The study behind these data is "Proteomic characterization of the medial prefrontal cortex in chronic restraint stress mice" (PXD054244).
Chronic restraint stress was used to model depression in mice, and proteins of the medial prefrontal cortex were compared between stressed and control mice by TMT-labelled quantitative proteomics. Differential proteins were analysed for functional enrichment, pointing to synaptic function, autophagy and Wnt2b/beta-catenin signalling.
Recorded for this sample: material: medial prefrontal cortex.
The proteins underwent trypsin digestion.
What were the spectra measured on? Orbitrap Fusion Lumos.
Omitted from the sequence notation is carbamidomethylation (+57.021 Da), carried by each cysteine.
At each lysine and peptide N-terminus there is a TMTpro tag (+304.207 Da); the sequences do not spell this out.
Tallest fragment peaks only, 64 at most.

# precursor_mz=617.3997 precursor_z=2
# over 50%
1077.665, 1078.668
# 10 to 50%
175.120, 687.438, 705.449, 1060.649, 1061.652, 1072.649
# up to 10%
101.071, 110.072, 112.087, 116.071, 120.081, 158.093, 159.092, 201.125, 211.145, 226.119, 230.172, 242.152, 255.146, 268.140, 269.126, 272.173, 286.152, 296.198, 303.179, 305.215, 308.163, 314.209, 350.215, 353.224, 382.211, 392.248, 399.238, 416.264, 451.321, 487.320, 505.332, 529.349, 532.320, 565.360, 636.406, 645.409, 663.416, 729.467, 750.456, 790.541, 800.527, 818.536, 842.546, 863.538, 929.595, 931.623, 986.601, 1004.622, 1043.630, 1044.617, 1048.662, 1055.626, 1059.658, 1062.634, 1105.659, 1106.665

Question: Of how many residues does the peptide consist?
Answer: Number of residues: 8.

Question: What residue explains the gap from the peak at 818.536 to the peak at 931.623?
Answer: Subtraction gives 113.087, which matches the residue mass of leucine or isoleucine (L/I) (113.084).

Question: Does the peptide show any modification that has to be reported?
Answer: No.

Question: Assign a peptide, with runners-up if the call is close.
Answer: SLLSILQR
Chance of being right: 98%

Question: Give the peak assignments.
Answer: 175.120 = y(1), 705.449 = b(4), 687.438 = b(4)-H2O, 818.536 = b(5), 505.332 = b(2), 286.152 = y(2)-NH3, 392.248 = b(1), 800.527 = b(5)-H2O, 931.623 = b(6), 399.238 = y(3)-NH3, 416.264 = y(3), 158.093 = y(1)-NH3, 729.467 = y(6), 305.215 = cleaved tag, 842.546 = y(7), 529.349 = y(4), 303.179 = y(2), 790.541 = a(5), 314.209 = int. LLS, 112.087 = immonium R-NH3, 296.198 = int. LLS-H2O, 101.071 = immonium Q, 487.320 = b(2)-H2O
Probably mixed in: FLANLVPR/2 at m/z 617.39, with 272.173 = y(2), 636.406 = b(3), 750.456 = b(4), 863.538 = b(5), 1059.658 = b(7)